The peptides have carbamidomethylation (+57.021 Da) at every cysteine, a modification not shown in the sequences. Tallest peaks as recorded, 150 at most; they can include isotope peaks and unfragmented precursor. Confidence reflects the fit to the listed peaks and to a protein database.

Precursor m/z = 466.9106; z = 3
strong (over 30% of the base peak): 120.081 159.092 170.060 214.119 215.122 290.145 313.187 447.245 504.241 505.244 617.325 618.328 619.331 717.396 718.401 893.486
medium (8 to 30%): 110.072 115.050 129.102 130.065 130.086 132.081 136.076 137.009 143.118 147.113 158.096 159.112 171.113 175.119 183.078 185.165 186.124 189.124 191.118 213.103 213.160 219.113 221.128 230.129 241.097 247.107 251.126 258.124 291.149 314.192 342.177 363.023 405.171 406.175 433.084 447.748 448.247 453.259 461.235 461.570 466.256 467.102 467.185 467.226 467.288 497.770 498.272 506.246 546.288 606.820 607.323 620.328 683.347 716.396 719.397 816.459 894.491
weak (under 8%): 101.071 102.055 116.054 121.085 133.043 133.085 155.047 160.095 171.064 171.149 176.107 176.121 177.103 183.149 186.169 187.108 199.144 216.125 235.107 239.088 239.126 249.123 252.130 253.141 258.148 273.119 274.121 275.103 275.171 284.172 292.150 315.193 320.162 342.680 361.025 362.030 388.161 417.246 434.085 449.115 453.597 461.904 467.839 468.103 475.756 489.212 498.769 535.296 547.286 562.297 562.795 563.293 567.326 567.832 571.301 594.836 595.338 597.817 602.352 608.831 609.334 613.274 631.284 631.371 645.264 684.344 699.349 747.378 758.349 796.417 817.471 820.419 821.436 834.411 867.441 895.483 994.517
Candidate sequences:
- WAFTPLHEAAQK: almost certain
Mods: none; Molecular formula: C66H95N17O17; Intensity explained: 27%; Bonds covered: 9 of 11; Residues the ladder does not order: P5-L6
Fragment assignments: y1 (147.113); y2 (275.171); y4 (417.246); y5 (546.288); y6 (683.347); y6^2 (342.177); y8 (893.486); y8^2 (447.245); y9^2 (497.770); y10^2 (571.301); y11^2 (606.820); b2 (258.124); y1-H2O (129.102); y1-NH3 (130.086); y2-NH3 (258.148); y10-H2O^2 (562.297); y10-NH3^2 (562.795); y11-H2O^2 (597.817); a2 (230.129); precursor-NH3^3 (461.235); internal AFT (320.162); Q immonium (101.071); E immonium (102.055); H immonium (110.072); F immonium (120.081); W immonium (159.092); F immonium iso1 (121.085); W immonium iso1 (160.095); y6^2 iso1 (342.680); y8^2 iso1 (447.748); y8^2 iso2 (448.247); precursor-NH3^3 iso1 (461.570); precursor-NH3^3 iso2 (461.904); y9^2 iso1 (498.272); y10-NH3^2 iso1 (563.293); y11^2 iso1 (607.323); y6 iso1 (684.344); y8 iso1 (894.491)

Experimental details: Sample: Homo sapiens. The sample: strain: U2OS; extract: His10-SUMO-2 conjugate purification (denaturing). For digestion, trypsin was used. For these spectra the fragmentation method was HCD.